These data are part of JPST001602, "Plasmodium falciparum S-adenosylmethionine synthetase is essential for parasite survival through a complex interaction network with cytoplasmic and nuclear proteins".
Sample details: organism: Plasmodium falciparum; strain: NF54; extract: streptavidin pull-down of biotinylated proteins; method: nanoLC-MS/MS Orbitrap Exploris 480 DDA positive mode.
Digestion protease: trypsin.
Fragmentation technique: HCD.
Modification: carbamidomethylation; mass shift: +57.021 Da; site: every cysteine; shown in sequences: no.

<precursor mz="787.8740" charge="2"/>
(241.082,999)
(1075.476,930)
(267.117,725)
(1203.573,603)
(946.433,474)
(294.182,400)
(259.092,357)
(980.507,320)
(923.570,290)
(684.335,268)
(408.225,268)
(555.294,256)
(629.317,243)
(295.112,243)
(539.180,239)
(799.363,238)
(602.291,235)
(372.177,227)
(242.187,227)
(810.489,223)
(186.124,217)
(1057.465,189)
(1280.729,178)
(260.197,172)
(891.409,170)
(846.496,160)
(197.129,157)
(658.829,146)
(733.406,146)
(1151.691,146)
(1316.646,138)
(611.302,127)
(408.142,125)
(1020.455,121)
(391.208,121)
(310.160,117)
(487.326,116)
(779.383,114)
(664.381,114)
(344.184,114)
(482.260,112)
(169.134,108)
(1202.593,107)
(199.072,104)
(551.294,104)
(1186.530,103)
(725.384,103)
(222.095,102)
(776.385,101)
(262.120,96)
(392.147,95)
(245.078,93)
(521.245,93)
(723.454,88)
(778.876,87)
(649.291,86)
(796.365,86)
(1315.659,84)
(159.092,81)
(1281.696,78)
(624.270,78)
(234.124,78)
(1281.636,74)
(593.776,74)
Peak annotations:
  234.124 int(FN-CO)
  241.082 b2-H2O
  242.187 int(LK)
  245.078 int(DE)
  259.092 b2
  262.120 int(FN)
  294.182 y2
  344.184 a3
  372.177 b3
  392.147 int(EFD)
  408.225 y3
  482.260 b4-H2O
  555.294 y4
  593.776 y9-NH3^2
  602.291 y9^2
  611.302 b5-H2O
  629.317 b5
  658.829 y10^2
  684.335 y5
  776.385 b6
  778.876 precursor-H2O^2
  779.383 precursor-H2O^2 iso1
  799.363 y6
  891.409 b7
  946.433 y7
  1020.455 b8
  1057.465 y8-H2O
  1075.476 y8
  1203.573 y9
  1316.646 y10
First choice: [Acetyl]-SELKEFDEFNFK
Match probability: 99%
Close rivals: none
Mods: acetylation on the N-terminus | Monoisotopic mass: 1573.7300 Da | Mass error: +2.2 ppm | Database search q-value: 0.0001